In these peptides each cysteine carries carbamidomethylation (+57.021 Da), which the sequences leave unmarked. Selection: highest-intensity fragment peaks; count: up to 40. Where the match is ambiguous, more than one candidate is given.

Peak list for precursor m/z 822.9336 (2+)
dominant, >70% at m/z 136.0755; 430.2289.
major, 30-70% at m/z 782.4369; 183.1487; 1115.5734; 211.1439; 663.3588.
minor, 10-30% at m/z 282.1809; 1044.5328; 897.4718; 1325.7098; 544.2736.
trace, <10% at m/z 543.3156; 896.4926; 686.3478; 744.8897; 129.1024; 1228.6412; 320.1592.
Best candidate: GVYPIAFDPAALPADK (secure)
PTMs: none
Monoisotopic mass: 1643.8559 Da
Precursor error: -2.0 ppm
Matched intensity: 98%
Bond coverage: 9 of 15
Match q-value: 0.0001
Protein match: Pyruvate kinase (pykA, Q88N54)
Organism: Pseudomonas putida
Order not shown by the fragments: G1-V2, P9-A11, P13-K16
Peak identities: 129.1024 [a2], 136.0755 [imm(Y)], 183.1487 [int(PI-CO)], 211.1439 [int(PI)], 282.1809 [int(PIA)], 320.1592 [b3], 430.2289 [y4], 543.3156 [y5], 544.2736 [int(PIAFD)], 663.3588 [y13++], 744.8897 [y14++], 782.4369 [y8], 897.4718 [y9], 1044.5328 [y10], 1115.5734 [y11], 1228.6412 [y12], 1325.7098 [y13]

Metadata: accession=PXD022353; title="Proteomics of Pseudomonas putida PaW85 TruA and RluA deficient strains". The origin of the sample is Pseudomonas putida KT2440. Experimental condition: strain: PaW85 (KT2440 isogenic); material: whole cells; genotype: wild type; medium: M9 glucose + casamino acids; time: mid-log phase. The proteins underwent trypsin digestion. Mass spectrometer: LTQ Orbitrap XL.